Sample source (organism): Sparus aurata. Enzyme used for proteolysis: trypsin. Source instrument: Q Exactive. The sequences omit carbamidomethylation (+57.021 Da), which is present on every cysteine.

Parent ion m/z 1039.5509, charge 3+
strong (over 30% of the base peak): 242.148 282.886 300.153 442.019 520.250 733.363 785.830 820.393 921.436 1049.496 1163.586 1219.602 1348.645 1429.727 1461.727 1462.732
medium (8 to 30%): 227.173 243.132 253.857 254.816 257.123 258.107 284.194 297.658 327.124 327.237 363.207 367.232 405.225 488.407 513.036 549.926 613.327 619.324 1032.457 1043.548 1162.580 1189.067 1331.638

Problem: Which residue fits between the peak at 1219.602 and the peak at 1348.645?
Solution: Measured gap 129.043 versus residue mass 129.043: a match to glutamate (E).

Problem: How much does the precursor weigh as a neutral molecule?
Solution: 3115.631 Da, found by subtracting 1.00728 from the m/z and multiplying the difference by 3.

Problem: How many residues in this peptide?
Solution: It contains 29 residues.

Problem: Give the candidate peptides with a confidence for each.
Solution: IAGITSMLQQSLEGLLIEGLQTSNVDMVR (prob. 99%)

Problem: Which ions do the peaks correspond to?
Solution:
| m/z | ion |
|---|---|
| 227.173 | internal-LL |
| 242.148 | b3 |
| 243.132 | internal-LE |
| 257.123 | internal-QQ |
| 284.194 | internal-GLL |
| 300.153 | internal-LEG |
| 405.225 | y3 |
| 520.250 | y4 |
| 619.324 | y5 |
| 733.363 | y6 |
| 820.393 | y7 |
| 921.436 | y8 |
| 1043.548 | b10 |
| 1049.496 | y9 |
| 1162.580 | y10 |
| 1163.586 | y10 isotope |
| 1219.602 | y11 |
| 1348.645 | y12 |
| 1429.727 | b14 |
| 1461.727 | y13 |
| 1462.732 | y13 isotope |

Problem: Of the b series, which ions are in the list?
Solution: b3, b10 and b14.

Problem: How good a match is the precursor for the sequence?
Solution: The calculated m/z comes out at 1039.5492, for an error of +1.7 ppm.